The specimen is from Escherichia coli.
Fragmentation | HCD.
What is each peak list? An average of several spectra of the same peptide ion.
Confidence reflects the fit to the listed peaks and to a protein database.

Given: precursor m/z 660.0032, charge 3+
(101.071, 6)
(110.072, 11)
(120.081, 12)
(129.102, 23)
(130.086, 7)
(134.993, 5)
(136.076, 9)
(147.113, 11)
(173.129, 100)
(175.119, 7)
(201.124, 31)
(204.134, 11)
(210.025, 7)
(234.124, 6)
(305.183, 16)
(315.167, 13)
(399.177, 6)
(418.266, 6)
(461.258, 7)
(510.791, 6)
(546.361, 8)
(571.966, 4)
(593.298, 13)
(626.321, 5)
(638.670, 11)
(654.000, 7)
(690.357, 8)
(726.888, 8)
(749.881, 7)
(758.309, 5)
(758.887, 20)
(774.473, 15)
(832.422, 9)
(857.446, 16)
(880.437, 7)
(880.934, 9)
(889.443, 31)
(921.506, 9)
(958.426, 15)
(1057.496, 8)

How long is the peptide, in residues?
The peptide has 17 residues.

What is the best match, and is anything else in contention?
TVNFHTEEVM[Oxidation]LDKITGK
Match probability: 0.99

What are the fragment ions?
147.113 is y(1), 204.134 is y(2), 305.183 is y(3), 418.266 is y(4), 546.361 is y(5), 774.473 is y(7), 921.506 is y(8), 461.258 is y(8)(2+), 510.791 is y(9)(2+), 690.357 is y(12)(2+), 758.887 is y(13)(2+), 832.422 is y(14)(2+), 889.443 is y(15)(2+), 593.298 is y(15)(3+), 626.321 is y(16)(3+), 201.124 is b(2), 315.167 is b(3), 958.426 is b(8), 1057.496 is b(9), 129.102 is y(1)-H2O, 130.086 is y(1)-NH3, 726.888 is y(13)-CH4SO(2+), 749.881 is y(13)-H2O(2+), 857.446 is y(15)-CH4SO(2+), 880.437 is y(15)-H2O(2+), 880.934 is y(15)-NH3(2+), 173.129 is a(2), 638.670 is parent-CH4SO(3+), 654.000 is parent-H2O(3+), 399.177 is NFH internal, 110.072 is H immonium, 120.081 is F immonium